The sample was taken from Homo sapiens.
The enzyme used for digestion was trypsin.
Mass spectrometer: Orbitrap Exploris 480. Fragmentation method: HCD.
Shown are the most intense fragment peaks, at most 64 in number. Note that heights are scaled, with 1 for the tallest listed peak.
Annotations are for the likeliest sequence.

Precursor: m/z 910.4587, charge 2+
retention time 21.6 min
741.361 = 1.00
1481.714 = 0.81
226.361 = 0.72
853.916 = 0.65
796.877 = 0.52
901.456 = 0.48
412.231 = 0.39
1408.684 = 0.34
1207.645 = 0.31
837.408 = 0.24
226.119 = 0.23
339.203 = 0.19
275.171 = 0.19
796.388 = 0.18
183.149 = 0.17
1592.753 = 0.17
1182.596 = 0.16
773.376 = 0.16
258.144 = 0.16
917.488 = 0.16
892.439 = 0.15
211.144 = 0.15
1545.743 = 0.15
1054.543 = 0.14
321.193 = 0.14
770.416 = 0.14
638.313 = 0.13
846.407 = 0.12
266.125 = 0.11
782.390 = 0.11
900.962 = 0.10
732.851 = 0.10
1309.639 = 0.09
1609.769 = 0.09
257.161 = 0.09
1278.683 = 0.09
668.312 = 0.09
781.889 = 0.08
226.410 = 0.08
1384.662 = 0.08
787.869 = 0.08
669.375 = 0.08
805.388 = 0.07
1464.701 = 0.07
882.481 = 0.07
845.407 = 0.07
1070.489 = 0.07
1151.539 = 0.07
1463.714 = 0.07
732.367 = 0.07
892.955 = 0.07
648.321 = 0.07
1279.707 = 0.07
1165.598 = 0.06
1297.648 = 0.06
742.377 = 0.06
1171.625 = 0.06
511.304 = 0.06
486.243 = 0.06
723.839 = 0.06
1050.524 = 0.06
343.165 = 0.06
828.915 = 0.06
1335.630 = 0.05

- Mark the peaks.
  a2 (183.149) | b2 (211.144) | PQ internal (226.119) | y2-H2O (257.161) | y2-NH3 (258.144) | QH internal (266.125) | y2 (275.171) | b3-H2O (321.193) | b3 (339.203) | y3 (412.231) | y4 (511.304) | b6 (638.313) | y6 (669.375) | y13-NH3++ (732.851) | y13++ (741.361) | y7 (770.416) | b14++ (773.376) | y14-H2O++ (796.388) | y14-NH3++ (796.877) | y14++ (805.388) | b15++ (837.408) | y15-NH3++ (845.407) | y15++ (853.916) | precursor-H2O++ (901.456) | y8 (917.488) | y9 (1054.543) | b10 (1151.539) | y10 (1182.596) | y12 (1384.662) | b13 (1408.684) | y13-H2O (1463.714) | y13-NH3 (1464.701) | y13 (1481.714) | b14 (1545.743) | y14-NH3 (1592.753) | y14 (1609.769)

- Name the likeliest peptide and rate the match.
  LPQPSDQHFTSAVHQK 99%

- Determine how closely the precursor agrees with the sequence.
  Since the calculated m/z is 910.4579, the error works out to +0.9 ppm.